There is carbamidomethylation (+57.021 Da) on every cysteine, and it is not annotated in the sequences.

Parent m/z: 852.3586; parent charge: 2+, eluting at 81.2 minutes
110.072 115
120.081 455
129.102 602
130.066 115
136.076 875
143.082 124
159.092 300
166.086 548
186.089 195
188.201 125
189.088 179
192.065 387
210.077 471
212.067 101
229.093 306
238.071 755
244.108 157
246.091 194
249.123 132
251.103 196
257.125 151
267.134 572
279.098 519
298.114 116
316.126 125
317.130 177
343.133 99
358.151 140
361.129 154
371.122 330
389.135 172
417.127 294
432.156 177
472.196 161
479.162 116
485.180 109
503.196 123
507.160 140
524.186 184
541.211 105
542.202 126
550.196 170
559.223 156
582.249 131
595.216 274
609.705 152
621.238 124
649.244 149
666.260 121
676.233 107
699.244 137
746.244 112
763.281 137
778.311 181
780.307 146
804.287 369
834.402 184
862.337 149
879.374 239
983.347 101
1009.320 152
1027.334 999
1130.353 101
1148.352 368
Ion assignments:
166.09 y(1) +F
267.13 y(2) +T
582.25 y(5) +NNS
279.10 b(2) +YD
524.19 b(4) +MN
595.22 b(5) +A
666.26 b(6) +A
780.31 b(7) +N
879.37 b(8) +V
249.12 y(2)-H2O
507.16 b(4)-NH3
763.28 b(7)-NH3
862.34 b(8)-NH3
251.10 a(2)
257.13 int NAA
298.11 int NNS-H2O
316.13 int NNS
317.13 int MNA
358.15 int GWN
432.16 int DMNA
472.20 int GWNN
120.08 imm. F
136.08 imm. Y
159.09 imm. W
Proposed sequence: YDMNAANVGWNNSTF, 99%
Error: -1.1 ppm | Explained intensity: 41% | Cleavages seen: 9 of 14 | Source protein: Macrophage migration inhibitory factor (MIF, P14174) | Position in protein: 100-114 | Taxon: Homo sapiens | Order taken from the database: Y1-D2, M3-N4, G9-W10, N11-S13

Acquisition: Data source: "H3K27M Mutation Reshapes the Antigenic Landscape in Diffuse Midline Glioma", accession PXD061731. The sample material stems from Homo sapiens. Recorded for this sample: strain: BT245; material: cells; genotype: H3K27M knockout (mutant H3F3A allele disrupted); health: diffuse midline glioma, H3K27-altered; treatment: untreated; medium: tumour stem medium; extract: HLA class I immunoprecipitation (W6/32). No protease step here; the peptides were measured undigested. The mass spectrometer used was Orbitrap Exploris 480, with HCD as the fragmentation method.